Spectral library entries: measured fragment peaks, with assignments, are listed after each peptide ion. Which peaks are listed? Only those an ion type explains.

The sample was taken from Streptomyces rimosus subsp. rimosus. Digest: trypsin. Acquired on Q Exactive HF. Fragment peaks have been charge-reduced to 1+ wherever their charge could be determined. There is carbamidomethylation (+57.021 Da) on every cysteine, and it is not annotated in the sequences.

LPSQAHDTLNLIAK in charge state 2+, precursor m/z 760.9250
1520.843 100% prec;
1190.619 87% b11;
1407.763 77% y13;
539.272 75% b10 2+;
218.151 65% y2;
1024.581 44% y9;
147.113 42% y1;
1077.536 38% b10;
1310.713 38% y12;
185.093 36% int(PS);
129.103 32% y1-H2O;
1060.513 29% b10-NH3;
167.082 28% int(PS-H2O);
157.098 25% int(PS-CO);
1303.703 23% b12;
1162.626 22% a11;
1049.542 21% a10;
1095.617 20% y10;
331.235 19% y3;
130.087 19% y1-NH3;
887.522 19% y8;
183.150 15% a2;
211.145 14% b2;
200.140 13% y2-H2O
Certainty: firm

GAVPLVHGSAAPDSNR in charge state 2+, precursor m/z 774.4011
1011.462 100% y10;
1320.667 98% y13;
874.403 62% y9;
1110.532 26% y11;
211.144 26% int(PL);
376.195 23% y3;
175.119 22% y1;
310.212 11% int(VPL);
110.072 10% immonium H;
817.381 10% y8;
447.273 9% int(PLVH);
659.314 9% y6;
183.150 8% int(PL-CO);
438.269 8% b5;
674.404 6% b7;
325.186 6% b4;
228.134 6% b3;
730.353 6% y7;
410.279 5% a5;
237.134 4% int(VH)
Certainty: firm